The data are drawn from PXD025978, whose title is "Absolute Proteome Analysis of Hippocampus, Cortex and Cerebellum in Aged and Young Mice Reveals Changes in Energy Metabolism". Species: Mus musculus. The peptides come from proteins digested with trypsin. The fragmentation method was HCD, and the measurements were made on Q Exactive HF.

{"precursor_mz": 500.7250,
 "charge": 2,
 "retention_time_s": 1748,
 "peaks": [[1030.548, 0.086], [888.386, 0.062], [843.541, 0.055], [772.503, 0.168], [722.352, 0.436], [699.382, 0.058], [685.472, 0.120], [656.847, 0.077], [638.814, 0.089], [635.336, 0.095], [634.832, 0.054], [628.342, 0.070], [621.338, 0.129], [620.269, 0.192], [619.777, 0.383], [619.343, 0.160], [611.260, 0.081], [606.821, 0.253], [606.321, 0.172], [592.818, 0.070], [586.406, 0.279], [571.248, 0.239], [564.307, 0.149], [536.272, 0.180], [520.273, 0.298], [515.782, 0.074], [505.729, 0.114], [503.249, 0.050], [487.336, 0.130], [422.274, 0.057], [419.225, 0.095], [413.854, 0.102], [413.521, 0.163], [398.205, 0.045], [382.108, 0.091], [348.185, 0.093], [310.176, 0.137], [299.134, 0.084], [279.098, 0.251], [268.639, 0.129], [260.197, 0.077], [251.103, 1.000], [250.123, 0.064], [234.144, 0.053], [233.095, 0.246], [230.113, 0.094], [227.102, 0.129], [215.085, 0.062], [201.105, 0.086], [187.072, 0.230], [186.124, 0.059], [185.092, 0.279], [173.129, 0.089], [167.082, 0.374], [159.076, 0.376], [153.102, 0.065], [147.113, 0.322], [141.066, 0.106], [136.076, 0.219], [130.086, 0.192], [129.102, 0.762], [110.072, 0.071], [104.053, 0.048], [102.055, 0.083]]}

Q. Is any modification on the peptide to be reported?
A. No.

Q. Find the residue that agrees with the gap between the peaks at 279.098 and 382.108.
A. A difference of 103.010 is observed; it matches cysteine (C), residue mass 103.009.

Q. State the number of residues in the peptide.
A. 9 residues in total.

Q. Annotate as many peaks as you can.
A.
- 147.113: y1
- 234.144: y2
- 348.185: y3
- 419.225: y4
- 520.273: y5
- 619.343: y6
- 310.176: y6++
- 722.352: y7
- 279.098: b2
- 382.108: b3
- 129.102: y1-H2O
- 130.086: y1-NH3
- 503.249: y5-NH3
- 251.103: a2
- 136.076: immonium Y

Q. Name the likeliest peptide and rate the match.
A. DYCVTANSK (high)
Probably mixed in: TGASVVAIRK (2+), giving b2 159.076, b3 230.113, y4 487.336, y5 586.406, y6 685.472, y7 772.503, y8 843.541